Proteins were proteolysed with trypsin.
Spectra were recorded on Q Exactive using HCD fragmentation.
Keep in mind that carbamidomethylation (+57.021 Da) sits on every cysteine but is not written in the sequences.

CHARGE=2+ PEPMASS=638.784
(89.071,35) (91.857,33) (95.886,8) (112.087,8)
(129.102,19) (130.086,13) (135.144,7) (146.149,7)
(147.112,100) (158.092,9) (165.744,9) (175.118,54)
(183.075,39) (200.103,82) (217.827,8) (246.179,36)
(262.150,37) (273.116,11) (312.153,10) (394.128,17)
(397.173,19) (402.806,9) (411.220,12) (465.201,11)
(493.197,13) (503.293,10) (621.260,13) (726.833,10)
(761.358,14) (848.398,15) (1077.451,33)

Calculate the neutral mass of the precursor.
With 1.00728 as the proton mass, (m/z − 1.00728) × 2 = 1275.553 Da.

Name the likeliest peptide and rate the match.
AQNDSEEEQVK, probability 0.99

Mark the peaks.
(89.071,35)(?) (91.857,33)(?) (95.886,8)(?) (112.087,8)(?)
(129.102,19)(y1-H2O) (130.086,13)(y1-NH3) (135.144,7)(?) (146.149,7)(?)
(147.112,100)(y1) (158.092,9)(?) (165.744,9)(?) (175.118,54)(?)
(183.075,39)(b2-NH3) (200.103,82)(b2) (217.827,8)(?) (246.179,36)(y2)
(262.150,37)(?) (273.116,11)(?) (312.153,10)(?) (394.128,17)(?)
(397.173,19)(?) (402.806,9)(?) (411.220,12)(?) (465.201,11)(?)
(493.197,13)(?) (503.293,10)(?) (621.260,13)(?) (726.833,10)(?)
(761.358,14)(y6) (848.398,15)(y7) (1077.451,33)(y9)

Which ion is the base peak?
The ion y1 gives the peak at m/z 147.112; it corresponds to the last residue (K), charge 1+.